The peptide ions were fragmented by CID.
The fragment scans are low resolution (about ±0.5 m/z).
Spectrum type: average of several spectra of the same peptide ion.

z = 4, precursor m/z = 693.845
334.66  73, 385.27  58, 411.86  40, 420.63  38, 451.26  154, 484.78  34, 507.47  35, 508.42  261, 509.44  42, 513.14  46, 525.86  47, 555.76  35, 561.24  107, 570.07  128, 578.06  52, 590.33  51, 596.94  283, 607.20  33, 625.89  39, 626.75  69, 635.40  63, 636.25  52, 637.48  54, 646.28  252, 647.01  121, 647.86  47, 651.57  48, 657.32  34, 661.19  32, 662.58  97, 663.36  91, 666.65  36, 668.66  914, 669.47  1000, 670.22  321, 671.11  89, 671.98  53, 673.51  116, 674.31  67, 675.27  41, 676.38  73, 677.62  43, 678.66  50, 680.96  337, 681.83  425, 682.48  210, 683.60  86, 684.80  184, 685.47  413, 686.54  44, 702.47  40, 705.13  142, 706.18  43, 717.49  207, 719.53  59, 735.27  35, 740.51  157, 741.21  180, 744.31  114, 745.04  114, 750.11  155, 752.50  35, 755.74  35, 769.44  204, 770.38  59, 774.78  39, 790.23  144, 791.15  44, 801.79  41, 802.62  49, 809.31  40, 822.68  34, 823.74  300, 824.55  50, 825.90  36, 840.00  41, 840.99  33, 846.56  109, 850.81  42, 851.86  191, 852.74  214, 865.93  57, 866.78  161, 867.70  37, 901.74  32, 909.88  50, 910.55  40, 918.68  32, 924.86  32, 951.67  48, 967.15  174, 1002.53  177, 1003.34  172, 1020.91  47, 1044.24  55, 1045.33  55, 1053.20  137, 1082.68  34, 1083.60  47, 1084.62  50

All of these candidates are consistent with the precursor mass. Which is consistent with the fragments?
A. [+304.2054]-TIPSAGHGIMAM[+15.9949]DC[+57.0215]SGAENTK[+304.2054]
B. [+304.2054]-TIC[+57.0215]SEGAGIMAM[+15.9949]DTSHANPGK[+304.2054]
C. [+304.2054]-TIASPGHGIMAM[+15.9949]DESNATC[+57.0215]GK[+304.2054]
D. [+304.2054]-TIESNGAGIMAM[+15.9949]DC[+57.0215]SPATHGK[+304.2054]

The answer is C. Number of matched b and y ions: 14 for A, 12 for B, 26 for C and 5 for D.

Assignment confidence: good, 90%
Runners-up: [+304.2054]-TIASPGHGIM[+15.9949]AMDESNATC[+57.0215]GK[+304.2054] (speculative, 5%)
Explained peaks (first sequence): 451.26 y(1) +K[+304.2054]; 508.42 y(2) +G; 668.66 y(3) +C[+57.0215]; 769.44 y(4) +T; 590.33 b(3) +[+304.2054]-TIA; 570.07 b(9)^2; 866.78 b(14)^2; 967.15 b(16)^2 +SN; 1002.53 b(17)^2 +A; 1053.20 b(18)^2 +T; 509.44 y(2) 13C; 770.38 y(4) 13C